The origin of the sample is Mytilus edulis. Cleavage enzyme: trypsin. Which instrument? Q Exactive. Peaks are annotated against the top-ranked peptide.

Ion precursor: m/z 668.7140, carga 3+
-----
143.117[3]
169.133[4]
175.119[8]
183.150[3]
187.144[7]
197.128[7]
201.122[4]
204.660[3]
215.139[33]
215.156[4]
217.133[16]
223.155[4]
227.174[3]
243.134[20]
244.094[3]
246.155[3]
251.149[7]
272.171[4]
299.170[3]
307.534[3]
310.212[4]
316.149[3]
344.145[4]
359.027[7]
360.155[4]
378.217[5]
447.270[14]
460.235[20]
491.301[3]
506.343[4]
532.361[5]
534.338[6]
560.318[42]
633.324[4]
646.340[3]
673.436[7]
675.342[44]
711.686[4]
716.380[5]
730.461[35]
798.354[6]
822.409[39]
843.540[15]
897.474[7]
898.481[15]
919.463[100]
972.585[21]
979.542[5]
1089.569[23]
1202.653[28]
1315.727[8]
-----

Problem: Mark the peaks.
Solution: y1 (175.119) | y2 (246.155) | y5 (560.318) | y6 (675.342) | y7 (822.409) | y8 (919.463) | y8^2+ (460.235) | y10 (1089.569) | y11 (1202.653) | y12 (1315.727) | b2 (243.134) | b9 (972.585) | a2 (215.139) | int(PV-28) (169.133) | int(PV) (197.128) | int(LH-28) (223.155) | int(LL) (227.174) | int(LH) (251.149) | int(PVL) (310.212) | int(PFD) (360.155) | int(PVLH) (447.270) | int(PVLHLL) (673.436)

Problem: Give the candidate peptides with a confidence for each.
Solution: {"IEPVLHLLGIPFDTNVAR": 0.99}

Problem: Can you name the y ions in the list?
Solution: y1, y2, y5, y6, y7, y8, y10, y11 and y12.

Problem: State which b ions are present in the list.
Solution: b2 and b9.